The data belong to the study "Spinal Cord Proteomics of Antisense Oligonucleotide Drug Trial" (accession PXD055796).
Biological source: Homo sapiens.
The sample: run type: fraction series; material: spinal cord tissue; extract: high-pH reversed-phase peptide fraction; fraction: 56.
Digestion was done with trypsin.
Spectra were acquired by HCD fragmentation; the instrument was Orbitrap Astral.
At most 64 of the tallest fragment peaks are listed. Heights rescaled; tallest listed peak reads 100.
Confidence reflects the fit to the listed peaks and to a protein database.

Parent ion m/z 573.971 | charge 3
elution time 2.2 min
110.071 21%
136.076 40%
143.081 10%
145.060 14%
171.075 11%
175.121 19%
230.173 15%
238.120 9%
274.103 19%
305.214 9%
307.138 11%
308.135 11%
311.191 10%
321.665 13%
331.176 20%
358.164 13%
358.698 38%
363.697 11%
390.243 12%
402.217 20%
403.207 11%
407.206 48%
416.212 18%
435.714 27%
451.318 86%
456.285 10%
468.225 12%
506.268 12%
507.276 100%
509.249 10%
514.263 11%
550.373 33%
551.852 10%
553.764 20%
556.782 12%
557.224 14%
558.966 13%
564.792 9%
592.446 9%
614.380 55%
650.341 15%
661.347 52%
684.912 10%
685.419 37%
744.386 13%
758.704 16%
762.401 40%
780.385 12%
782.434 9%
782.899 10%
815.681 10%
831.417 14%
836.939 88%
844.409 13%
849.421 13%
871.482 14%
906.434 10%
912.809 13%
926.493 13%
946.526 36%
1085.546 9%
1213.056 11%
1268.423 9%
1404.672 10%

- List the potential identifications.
  [TMTpro]-SDPGTSGEAYK[TMTpro] (99%)

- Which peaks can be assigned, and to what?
  451.318	y1+ +K[TMTpro]
614.380	y2+ +Y
685.419	y3+ +A
871.482	y5+ +GE
507.276	b2+ +[TMTpro]-SD
661.347	b4+ +PG
762.401	b5+ +T
849.421	b6+ +S
906.434	b7+ +G
744.386	b5-H2O+
831.417	b6-H2O+
274.103	SGE internal
136.076	Y immonium
305.214	cleaved tag

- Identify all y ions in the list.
  y1, y2, y3 and y5.